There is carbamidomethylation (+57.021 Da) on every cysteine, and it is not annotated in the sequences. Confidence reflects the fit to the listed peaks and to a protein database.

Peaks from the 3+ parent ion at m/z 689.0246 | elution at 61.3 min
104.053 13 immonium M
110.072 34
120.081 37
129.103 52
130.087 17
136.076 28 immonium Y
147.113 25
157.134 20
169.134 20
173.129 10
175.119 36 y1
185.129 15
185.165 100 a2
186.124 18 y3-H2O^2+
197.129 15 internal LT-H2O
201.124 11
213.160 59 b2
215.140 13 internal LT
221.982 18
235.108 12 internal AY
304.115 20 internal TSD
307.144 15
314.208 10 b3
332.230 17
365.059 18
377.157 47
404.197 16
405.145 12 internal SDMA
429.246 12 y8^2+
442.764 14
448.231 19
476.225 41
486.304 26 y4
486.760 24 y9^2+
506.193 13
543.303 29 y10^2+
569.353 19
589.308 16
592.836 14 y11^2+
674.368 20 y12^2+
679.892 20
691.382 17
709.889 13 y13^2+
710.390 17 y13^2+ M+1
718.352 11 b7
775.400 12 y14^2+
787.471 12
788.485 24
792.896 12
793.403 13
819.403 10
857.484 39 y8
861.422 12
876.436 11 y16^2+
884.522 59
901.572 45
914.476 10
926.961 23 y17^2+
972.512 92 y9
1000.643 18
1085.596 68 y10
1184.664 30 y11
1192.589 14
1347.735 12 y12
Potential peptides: {"VLTSDMAYVIN(deam)GGEKPTIR": "99%"}
PTMs: deamidation on N11
Theoretical neutral mass: 2064.0561 Da
Matched intensity: 51%
From protein: Phosphatidylinositol 4-phosphate 3-kinase C2 domain-containing subunit alpha (PIK3C2A, O00443)
Species: Homo sapiens
Measured neutral mass: 2064.052 Da
Order taken from the database: V1-L2, S4-D5, G12-K15, P16-I18

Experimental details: The biological material was derived from Homo sapiens. Recorded for this sample: material: kidney tissue; method: LC-MS/MS, Q Exactive HF. Which fragmentation method? HCD.